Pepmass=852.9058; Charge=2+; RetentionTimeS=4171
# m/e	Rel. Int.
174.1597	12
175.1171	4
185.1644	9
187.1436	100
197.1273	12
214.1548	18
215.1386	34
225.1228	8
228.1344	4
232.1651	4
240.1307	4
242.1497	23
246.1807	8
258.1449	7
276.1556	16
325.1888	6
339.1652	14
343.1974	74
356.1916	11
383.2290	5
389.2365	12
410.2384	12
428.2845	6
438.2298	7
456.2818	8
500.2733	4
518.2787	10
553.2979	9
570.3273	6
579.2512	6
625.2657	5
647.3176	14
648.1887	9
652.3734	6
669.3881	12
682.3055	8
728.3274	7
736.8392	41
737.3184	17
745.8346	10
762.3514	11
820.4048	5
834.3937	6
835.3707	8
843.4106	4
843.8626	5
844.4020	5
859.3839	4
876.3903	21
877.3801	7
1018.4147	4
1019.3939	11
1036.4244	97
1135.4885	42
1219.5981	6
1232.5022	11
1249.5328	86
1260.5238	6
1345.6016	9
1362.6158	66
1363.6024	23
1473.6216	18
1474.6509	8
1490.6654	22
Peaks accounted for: a2 187.1436; y8 1036.4244; y10 1249.5328; b3 343.1974; y11 1362.6158; y9 1135.4885; y12-H2O++ 736.8392; b2 215.1386; int IQ 242.1497; y12 1490.6654; y7 876.3903; int IQ-CO 214.1548; y12-NH3++ 737.3184; y2 276.1556; y5 647.3176; b2-H2O 197.1273; b6 669.3881; y3 389.2365; y10-NH3 1232.5022; y8-NH3 1019.3939; int QLN 356.1916; y6 762.3514; y12++ 745.8346; y4 518.2787; b5-NH3 553.2979; y11-NH3 1345.6016; b4 456.2818; y2-H2O 258.1449; b3-H2O 325.1888; b6-NH3 652.3734; b5 570.3273; a4 428.2845; y10++ 625.2657; prec-NH3++ 844.4020; y8-H2O 1018.4147; y7-NH3 859.3839; int LN 228.1344; y4-H2O 500.2733
Assignment: TIQLNVC(+57.02)NDEEIEK
Confidence: 99%
Runners-up: none close
Modifications: carbamidomethylation on C7
Elemental formula: C70H117N19O28S
Explained intensity: 80%
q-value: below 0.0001
Protein match: D-beta-hydroxybutyrate dehydrogenase, mitochondrial (Bdh1, G3GSJ7)
Location: 109-122
Observed mass: 1703.797 Da
Stretches of unproven order: T1-I2, E13-K14

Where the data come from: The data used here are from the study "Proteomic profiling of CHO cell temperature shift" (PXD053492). Sample organism: Cricetulus griseus. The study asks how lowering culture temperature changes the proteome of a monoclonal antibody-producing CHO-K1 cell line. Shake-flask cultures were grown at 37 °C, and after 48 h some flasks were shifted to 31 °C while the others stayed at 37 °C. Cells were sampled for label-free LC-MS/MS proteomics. The sample: strain: CHO-K1 (monoclonal antibody producing); material: cells; medium: SFM-II; treatment: temperature shift to 31 °C. Enzyme: trypsin. Mass spectrometer: Orbitrap Eclipse. Fragmentation method: HCD.